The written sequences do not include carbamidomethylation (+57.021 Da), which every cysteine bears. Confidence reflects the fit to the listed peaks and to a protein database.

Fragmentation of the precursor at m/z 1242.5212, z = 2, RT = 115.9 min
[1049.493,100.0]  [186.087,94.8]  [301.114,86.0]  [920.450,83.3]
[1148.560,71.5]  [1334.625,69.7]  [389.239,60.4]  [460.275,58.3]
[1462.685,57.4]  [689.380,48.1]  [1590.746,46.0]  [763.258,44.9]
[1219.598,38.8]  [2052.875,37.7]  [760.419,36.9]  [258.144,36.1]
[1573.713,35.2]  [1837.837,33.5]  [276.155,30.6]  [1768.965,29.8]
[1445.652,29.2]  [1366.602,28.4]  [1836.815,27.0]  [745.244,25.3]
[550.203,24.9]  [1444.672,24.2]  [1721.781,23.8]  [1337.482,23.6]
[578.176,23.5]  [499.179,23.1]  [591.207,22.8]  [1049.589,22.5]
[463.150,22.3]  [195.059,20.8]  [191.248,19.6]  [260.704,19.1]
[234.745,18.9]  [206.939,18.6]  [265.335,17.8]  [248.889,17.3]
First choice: NADMSEDMQQDAVECATQALEK (99%)
Molecular formula: C97H158N28O42S3
Calculated mass: 2483.0251 Da
Intensity explained: 77%
Source protein: Dynein light chain (dynll1, A0A671YLY3)
Position in protein: 10-31
Organism: Sparus aurata
Precursor neutral mass: 2483.028 Da
Order taken from the database: N1-A2, S5-E6, T17-Q18, E21-K22
Peaks accounted for: 186.087 b(2), 258.144 y(2)-H2O, 276.155 y(2), 301.114 b(3), 389.239 y(3), 460.275 y(4), 463.150 internal-DMSE, 689.380 y(6), 745.244 b(7)-H2O, 760.419 y(7), 763.258 b(7), 920.450 y(8), 1049.493 y(9), 1148.560 y(10), 1219.598 y(11), 1334.625 y(12), 1444.672 y(13)-H2O, 1445.652 y(13)-NH3, 1462.685 y(13), 1573.713 y(14)-NH3, 1590.746 y(14), 1721.781 y(15), 1836.815 y(16), 2052.875 y(18)

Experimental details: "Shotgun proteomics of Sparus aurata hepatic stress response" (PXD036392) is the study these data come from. Organism of origin: Sparus aurata. Sample details: material: liver; trial: net handling; time: 45 days. The protein sample was treated with trypsin for digestion. The spectra were recorded on Q Exactive.